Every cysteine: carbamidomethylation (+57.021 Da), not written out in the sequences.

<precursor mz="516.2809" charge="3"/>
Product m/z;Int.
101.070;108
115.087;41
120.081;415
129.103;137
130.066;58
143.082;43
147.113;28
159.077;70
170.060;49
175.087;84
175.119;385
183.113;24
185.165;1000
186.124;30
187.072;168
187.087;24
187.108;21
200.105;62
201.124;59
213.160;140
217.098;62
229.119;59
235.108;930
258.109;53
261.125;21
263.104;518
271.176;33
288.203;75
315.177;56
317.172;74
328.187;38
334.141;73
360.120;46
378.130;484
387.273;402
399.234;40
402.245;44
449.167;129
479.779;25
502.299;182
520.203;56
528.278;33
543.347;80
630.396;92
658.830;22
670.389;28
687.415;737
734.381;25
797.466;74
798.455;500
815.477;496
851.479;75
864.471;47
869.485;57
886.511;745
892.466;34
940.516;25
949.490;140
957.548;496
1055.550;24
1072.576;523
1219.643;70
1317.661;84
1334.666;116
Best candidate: VIDFDAAQGKDVLR
Conf.: confident
Molecular formula: C68H111N19O22
Share of listed intensity explained: 88%
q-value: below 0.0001
Protein: Aminopeptidase (FUT82_05880, A0A0B7GV72)
Precursor neutral mass: 1545.821 Da
Peak labels: 185.165 (a2); 235.108 (int DF-CO); 886.511 (y8); 687.415 (y6); 1072.576 (y10); 263.104 (int DF); 798.455 (y7-NH3); 957.548 (y9); 815.477 (y7); 378.130 (int DFD); 120.081 (imm. F); 387.273 (y3); 175.119 (y1); 502.299 (y4); 187.072 (int DA); 213.160 (b2); 449.167 (int DFDA); 1334.666 (y12); 101.070 (imm. Q); 630.396 (y5); 288.203 (y2); 797.466 (y7-H2O); 334.141 (int FDA); 1219.643 (y11); 159.077 (int DA-CO); 200.105 (int AQ); 201.124 (int ID-CO); 229.119 (int ID); 869.485 (y8-NH3); 258.109 (int DAA); 143.082 (int AA); 115.087 (int AA-CO); 399.234 (y7-H2O(2+)); 328.187 (b3); 528.278 (y10-NH3(2+)); 271.176 (y2-NH3); 186.124 (int GK); 670.389 (y6-NH3); 940.516 (y9-NH3); 1055.550 (y10-NH3); 658.830 (y12-H2O(2+))

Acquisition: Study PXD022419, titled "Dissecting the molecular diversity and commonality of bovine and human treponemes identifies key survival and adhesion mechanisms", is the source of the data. Sample conditions: material: cell pellet. Protein cleavage by trypsin. Measured on Q Exactive.